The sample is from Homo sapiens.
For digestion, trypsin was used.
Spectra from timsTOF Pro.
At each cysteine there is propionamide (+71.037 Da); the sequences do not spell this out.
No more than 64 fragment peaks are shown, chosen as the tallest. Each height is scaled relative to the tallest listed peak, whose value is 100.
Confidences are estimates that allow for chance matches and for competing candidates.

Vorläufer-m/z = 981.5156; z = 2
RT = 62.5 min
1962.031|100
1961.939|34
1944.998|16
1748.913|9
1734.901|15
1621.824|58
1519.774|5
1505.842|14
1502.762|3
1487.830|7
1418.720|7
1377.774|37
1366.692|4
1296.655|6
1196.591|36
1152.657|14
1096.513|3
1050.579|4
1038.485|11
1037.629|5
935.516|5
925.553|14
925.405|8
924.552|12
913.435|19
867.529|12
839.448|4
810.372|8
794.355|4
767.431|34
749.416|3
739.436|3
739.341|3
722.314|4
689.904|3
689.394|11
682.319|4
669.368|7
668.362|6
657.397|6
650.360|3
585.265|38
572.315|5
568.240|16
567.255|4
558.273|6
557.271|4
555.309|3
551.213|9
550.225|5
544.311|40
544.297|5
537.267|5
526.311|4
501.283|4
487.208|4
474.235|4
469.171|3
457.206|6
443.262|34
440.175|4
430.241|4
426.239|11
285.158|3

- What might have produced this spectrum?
  VNAGDQPGADLGPLITPQAK 0.99

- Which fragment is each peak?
  285.158  b3
426.239  y4-NH3
440.175  b5-NH3
443.262  y4
457.206  b5
544.311  y5
557.271  a6
567.255  b6-H2O
568.240  b6-NH3
585.265  b6
657.397  y6
682.319  b7
689.394  y14 2+
722.314  b8-NH3
739.341  b8
810.372  b9
839.448  y17 2+
867.529  y8
924.552  y9
925.405  b10
925.553  y9 iso1
1037.629  y10
1038.485  b11
1152.657  y11
1377.774  y14
1418.720  b15
1487.830  y15-H2O
1502.762  b16-NH3
1505.842  y15
1519.774  b16
1748.913  y18
1962.031  prec

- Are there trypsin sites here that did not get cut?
  Missed sites: 0.

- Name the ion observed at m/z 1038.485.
  The ion observed at m/z 1038.485 is b11. It represents the first 11 residues (VNAGDQPGADL), charge 1+.

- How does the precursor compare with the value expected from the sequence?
  -2.6 ppm, based on a calculated m/z of 981.5182.